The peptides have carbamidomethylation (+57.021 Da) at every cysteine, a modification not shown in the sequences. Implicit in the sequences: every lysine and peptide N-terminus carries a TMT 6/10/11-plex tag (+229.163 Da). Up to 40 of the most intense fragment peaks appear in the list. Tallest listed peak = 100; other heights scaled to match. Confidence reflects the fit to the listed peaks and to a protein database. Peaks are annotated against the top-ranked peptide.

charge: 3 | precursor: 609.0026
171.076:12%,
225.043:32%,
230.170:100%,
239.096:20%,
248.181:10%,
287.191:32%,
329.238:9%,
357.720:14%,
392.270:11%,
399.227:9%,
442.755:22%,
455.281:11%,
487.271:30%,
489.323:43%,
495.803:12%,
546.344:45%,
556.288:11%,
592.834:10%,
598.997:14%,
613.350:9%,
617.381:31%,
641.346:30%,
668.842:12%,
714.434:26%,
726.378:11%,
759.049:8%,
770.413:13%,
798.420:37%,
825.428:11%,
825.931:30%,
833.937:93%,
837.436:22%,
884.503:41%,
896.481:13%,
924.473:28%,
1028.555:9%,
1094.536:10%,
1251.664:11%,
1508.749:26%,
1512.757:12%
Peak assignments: 489.32 y2+; 546.34 y3+; 617.38 y4+; 714.43 y5+; 357.72 y5++; 884.50 y7+; 442.76 y7++; 1028.56 y9+; 592.83 y10++; 287.19 b1+; 455.28 b3+; 641.35 b5+; 399.23 b6++; 556.29 b10++; 668.84 b13++; 837.44 b7-NH3+; 924.47 b8-NH3+; 1094.54 b10-NH3+; 613.35 a5+; 171.08 internal P(ox)G; 230.17 tag ion
Best hit: GPAGERGSP(ox)GPAGP(ox)K (confidence 75%)
Observed mass: 1823.986 Da

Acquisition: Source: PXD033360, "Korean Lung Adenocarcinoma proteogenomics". The specimen is from Homo sapiens. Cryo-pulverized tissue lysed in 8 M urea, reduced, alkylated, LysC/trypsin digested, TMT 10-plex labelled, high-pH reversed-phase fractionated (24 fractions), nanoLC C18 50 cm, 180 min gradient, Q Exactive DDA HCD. The sample: material: lung tissue; clinical group: never-smoker lung adenocarcinoma without EGFR or ALK alteration; extract: tryptic peptides, high-pH reversed-phase fraction, global proteome; fraction: 12. The sample was digested using trypsin. Fragmentation by HCD; spectra measured on Q Exactive.